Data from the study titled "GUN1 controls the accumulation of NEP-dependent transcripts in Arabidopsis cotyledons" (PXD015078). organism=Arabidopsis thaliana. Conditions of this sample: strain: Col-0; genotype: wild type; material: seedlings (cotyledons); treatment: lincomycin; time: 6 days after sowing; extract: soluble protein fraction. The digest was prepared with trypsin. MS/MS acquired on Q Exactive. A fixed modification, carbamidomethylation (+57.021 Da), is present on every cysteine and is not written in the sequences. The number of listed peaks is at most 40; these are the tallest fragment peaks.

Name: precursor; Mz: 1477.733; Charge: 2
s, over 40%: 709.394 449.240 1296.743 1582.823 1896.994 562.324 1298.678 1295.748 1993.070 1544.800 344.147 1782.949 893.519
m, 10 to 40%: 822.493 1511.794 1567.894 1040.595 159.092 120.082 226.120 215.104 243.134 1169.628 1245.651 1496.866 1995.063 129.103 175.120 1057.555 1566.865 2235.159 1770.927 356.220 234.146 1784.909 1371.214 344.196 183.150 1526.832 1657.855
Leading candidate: DVEWNSGSSPISIANVEEFALFLSQSK
Est. probability: 0.99
Modifications: none | Molecular formula: C132H200N32O45 | Share of listed intensity explained: 57% | Cleavages seen: 15 of 26
What each peak is:
- y2, 234.146
- y4, 449.240
- y5, 562.324
- y6, 709.394
- y7, 822.493
- y8, 893.519
- y9, 1040.595
- y10, 1169.628
- y11, 1298.678
- y13, 1511.794
- y14, 1582.823
- y16, 1782.949
- y18, 1993.070
- b2, 215.104
- b3, 344.147
- y1-H2O, 129.103
- y3-H2O, 344.196
- imm(F), 120.082
- imm(W), 159.092